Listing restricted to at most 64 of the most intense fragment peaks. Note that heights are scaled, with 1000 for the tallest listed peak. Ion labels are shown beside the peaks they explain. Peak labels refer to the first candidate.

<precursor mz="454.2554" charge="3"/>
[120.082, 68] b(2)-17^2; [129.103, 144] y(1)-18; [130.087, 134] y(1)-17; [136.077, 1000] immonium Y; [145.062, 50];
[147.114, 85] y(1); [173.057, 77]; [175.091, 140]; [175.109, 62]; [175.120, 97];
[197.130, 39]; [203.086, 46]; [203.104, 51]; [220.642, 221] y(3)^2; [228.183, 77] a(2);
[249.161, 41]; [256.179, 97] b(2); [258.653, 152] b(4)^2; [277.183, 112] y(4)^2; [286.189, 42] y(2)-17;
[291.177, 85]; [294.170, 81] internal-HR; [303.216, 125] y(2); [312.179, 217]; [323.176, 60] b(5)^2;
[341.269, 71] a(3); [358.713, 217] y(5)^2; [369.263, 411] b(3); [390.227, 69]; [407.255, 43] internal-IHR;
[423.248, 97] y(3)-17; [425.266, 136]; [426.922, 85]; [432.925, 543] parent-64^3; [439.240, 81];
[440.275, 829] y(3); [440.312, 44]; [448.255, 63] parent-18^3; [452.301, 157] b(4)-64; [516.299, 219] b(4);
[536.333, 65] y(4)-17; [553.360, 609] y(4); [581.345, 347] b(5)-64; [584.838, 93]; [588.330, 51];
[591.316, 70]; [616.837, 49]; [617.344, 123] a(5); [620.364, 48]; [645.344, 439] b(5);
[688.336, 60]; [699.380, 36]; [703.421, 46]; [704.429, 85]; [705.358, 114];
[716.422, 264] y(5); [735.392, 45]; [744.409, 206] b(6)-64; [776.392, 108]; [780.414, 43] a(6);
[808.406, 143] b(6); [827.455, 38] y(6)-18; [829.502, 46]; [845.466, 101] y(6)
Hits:
- RVLM[Oxidation]EYIHRK (prob. 99%)
Mods: oxidation on M4
Calculated monoisotopic mass: 1359.7445 Da
Share of listed intensity explained: 77%
Bonds covered: 8 of 9
Protein: Ribosomal protein L19 (LOC113496638, A0A7E5VTX2)
Order taken from the database: R1-V2

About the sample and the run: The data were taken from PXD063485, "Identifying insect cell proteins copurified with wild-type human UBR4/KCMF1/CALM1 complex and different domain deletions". Organism: Trichoplusia ni. Sample details: strain: High Five cells; material: purified recombinant human UBR4/KCMF1/CALM1 complex with copurified insect proteins; extract: HisTrap affinity and size-exclusion purification. The digestion used trypsin. Acquisition: HCD on Orbitrap Exploris 480.